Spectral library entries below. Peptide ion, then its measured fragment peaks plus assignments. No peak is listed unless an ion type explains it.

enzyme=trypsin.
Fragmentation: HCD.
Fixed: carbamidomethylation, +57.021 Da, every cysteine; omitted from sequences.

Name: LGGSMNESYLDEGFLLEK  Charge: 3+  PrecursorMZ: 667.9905
143.1181 [168](a2)  147.1130 [518](y1)  171.1127 [164](b2)  228.1349 [122](b3)  258.1455 [486](y2-H2O)  276.1565 [343](y2)
302.0987 [209](internal-DEG)  318.1822 [230](internal-GFL)  389.2401 [566](y3)  392.1854 [130](internal-YLD)  449.1675 [166](internal-DEGF)  502.3223 [300](y4)
649.3983 [143](y5)  706.4175 [650](y6)  758.3159 [358](b8-H2O)  835.4623 [389](y7)  922.3723 [126](b9-NH3)  932.4734 [192](y8-H2O)
950.4888 [999](y8)  1063.5740 [343](y9)
Conf.: near certain, 99%

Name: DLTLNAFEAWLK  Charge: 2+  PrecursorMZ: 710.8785
102.0556 [88](E immonium)  120.0812 [493](F immonium)  129.1027 [126](y1-H2O)  130.0865 [118](y1-NH3)  147.1132 [180](y1)  159.0918 [84](W immonium)
187.1445 [327](internal-LT-CO)  191.1172 [28](internal-AF-CO)  197.1289 [60](internal-LT-H2O)  201.1237 [999](a2)  211.1076 [27](b2-H2O)  215.1394 [149](internal-LT)
219.1130 [49](internal-AF)  228.1349 [51](internal-LN)  229.1186 [454](b2)  258.1233 [46](internal-AW)  260.1975 [133](y2)  277.1181 [55](internal-FE)
299.1728 [26](internal-LNA)  312.1556 [376](b3-H2O)  329.1826 [30](internal-TLN)  330.1657 [221](b3)  333.1563 [39](internal-NAF)  348.1561 [95](internal-AFE)
387.1679 [36](internal-EAW)  419.1912 [41](internal-AFEA)  425.2386 [53](b4-H2O)  446.2780 [152](y3)  517.3136 [142](y4)  540.2620 [36](b5-NH3)
628.3362 [29](b6)  646.3610 [88](y5)  793.4280 [166](y6)  864.4634 [140](y7)  961.4732 [47](y8-NH3)  978.5031 [273](y8)
1091.5924 [104](y9)  1192.6411 [55](y10)
Conf.: near certain, 99%

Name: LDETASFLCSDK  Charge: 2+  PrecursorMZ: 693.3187
102.0557 [254](E immonium)  120.0812 [395](F immonium)  129.1024 [197](y1-H2O)  130.0866 [151](y1-NH3)  133.0432 [99](C(cam) immonium)  147.1131 [171](y1)
201.1237 [610](a2)  229.1184 [999](b2)  262.1405 [133](y2)  328.1137 [234](internal-DET-H2O)  346.1234 [147](internal-DET)  349.1716 [301](y3)
358.1592 [219](b3)  363.0969 [72](internal-CSD)  441.2004 [63](b4-H2O)  491.1928 [74](y4-H2O)  509.2034 [551](y4)  622.2868 [376](y5)
769.3536 [276](y6)  856.3867 [651](y7)  927.4228 [430](y8)  1010.4645 [56](y9-H2O)  1028.4686 [312](y9)  1157.5265 [121](y10)
1158.5273 [154](y10 M+1)  1272.5472 [140](y11)  1273.5477 [162](y11 M+1)
Conf.: near certain, 99%

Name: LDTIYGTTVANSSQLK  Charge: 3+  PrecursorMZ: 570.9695
129.1026 [108](y1-H2O)  130.0865 [87](y1-NH3)  136.0759 [299](Y immonium)  143.1180 [62](internal-VA-CO)  147.1129 [140](y1)  157.0611 [37](internal-SS-H2O)
171.1130 [43](internal-VA)  175.0714 [45](internal-SS)  186.0871 [52](internal-AN)  187.1442 [219](internal-TI-CO)  197.1286 [54](internal-TI-H2O)  201.1236 [271](a2)
202.0827 [85](internal-NS)  215.1392 [91](internal-TI)  216.0981 [73](internal-SQ)  217.0821 [65](internal-DT)  221.0922 [60](internal-YG)  229.1185 [326](b2)
249.1596 [57](internal-IY-CO)  260.1972 [138](y2)  273.1198 [42](internal-ANS)  277.1546 [53](internal-IY)  285.1191 [37](internal-SSQ-H2O)  303.1313 [46](internal-SSQ)
304.1299 [92](internal-YGT-H2O)  312.1556 [285](b3-H2O)  322.1397 [47](internal-YGT)  329.1844 [39](internal-SQL)  330.1656 [296](b3)  370.2464 [60](y3-H2O)
371.2280 [83](y3-NH3)  388.2557 [60](y3)  415.2535 [52](a4)  417.1715 [40](internal-NSSQ)  425.2403 [105](b4-H2O)  443.2527 [61](b4)
475.2864 [205](y4)  493.2279 [34](internal-DTIY)  544.3073 [49](y5-H2O)  562.3202 [323](y5)  606.3143 [37](b5)  658.3491 [50](y6-H2O)
659.3358 [137](y6-NH3)  676.3624 [610](y6)  729.3890 [64](y7-H2O)  730.3766 [176](y7-NH3)  746.3760 [74](b7-H2O)  747.3994 [999](y7)
846.4666 [216](y8)  947.5192 [82](y9)  1105.5916 [66](y11)
Conf.: near certain, 99%

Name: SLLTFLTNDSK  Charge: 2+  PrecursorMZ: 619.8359
86.0971 [986](L/I immonium)  87.0561 [55](N immonium)  120.0811 [166](F immonium)  129.1026 [75](y1-H2O)  130.0866 [58](y1-NH3)  147.1130 [108](y1)
173.1286 [999](a2)  183.1132 [13](b2-H2O)  199.1806 [22](internal-LL-CO)  201.1236 [637](b2)  202.0827 [13](internal-ND-CO)  216.0983 [17](internal-TN)
216.1367 [24](y2-H2O)  221.1286 [82](internal-TF-CO)  227.1757 [15](internal-LL)  230.0776 [27](internal-ND)  231.1148 [23](internal-TF-H2O)  233.1652 [40](internal-FL-CO)
234.1452 [170](y2)  249.1232 [74](internal-TF)  261.1594 [38](internal-FL)  296.1970 [19](b3-H2O)  314.2067 [80](b3)  331.1247 [46](internal-TND)
331.1634 [21](y3-H2O)  344.1978 [73](internal-LTF-H2O)  349.1720 [75](y3)  362.2067 [58](internal-LTF)  397.2449 [50](b4-H2O)  415.2554 [46](b4)
418.1586 [17](internal-TNDS)  444.2098 [36](internal-LTND)  446.1915 [27](y4-NH3)  463.2121 [102](y4)  510.7709 [20](y9-H2O 2+)  544.3080 [14](b5-H2O)
546.2526 [20](y5-H2O)  547.2416 [30](y5-NH3)  564.2632 [283](y5)  659.3375 [20](y6-H2O)  660.3210 [19](y6-NH3)  677.3470 [216](y6)
806.4069 [24](y7-H2O)  824.4155 [234](y7)  907.4521 [31](y8-H2O)  908.4438 [31](y8-NH3)  925.4628 [271](y8)  1020.5395 [33](y9-H2O)
1038.5464 [115](y9)
Conf.: near certain, 99%

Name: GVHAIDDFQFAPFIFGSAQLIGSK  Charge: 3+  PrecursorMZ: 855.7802
209.1031 [103](internal-HA)  216.0985 [131](internal-GSA)  217.1340 [538](internal-PF-CO)  233.1655 [298](internal-FI-CO)  245.1287 [809](internal-PF)  261.1601 [199](internal-FI)
263.1037 [105](internal-DF)  291.1669 [438](y3)  294.1562 [340](b3)  316.1657 [133](internal-FAP)  358.2137 [320](internal-PFI)  365.1924 [290](b4)
404.2531 [247](y4)  428.2095 [178](b8 2+)  437.2170 [129](internal-HAID)  478.2773 [196](b5)  492.2387 [196](b9 2+)  517.3333 [161](y5)
565.7673 [227](b10 2+)  645.3890 [185](y6)  708.3333 [441](b7)  716.4382 [142](y7)  803.4647 [288](y8)  844.4338 [193](b15-H2O 2+)
860.4808 [750](y9)  983.4582 [847](b9)  1007.5571 [999](y10)  1120.6320 [330](y11)  1130.5261 [386](b10)  1201.5544 [747](b11)
1364.7607 [699](y13)
Conf.: near certain, 99%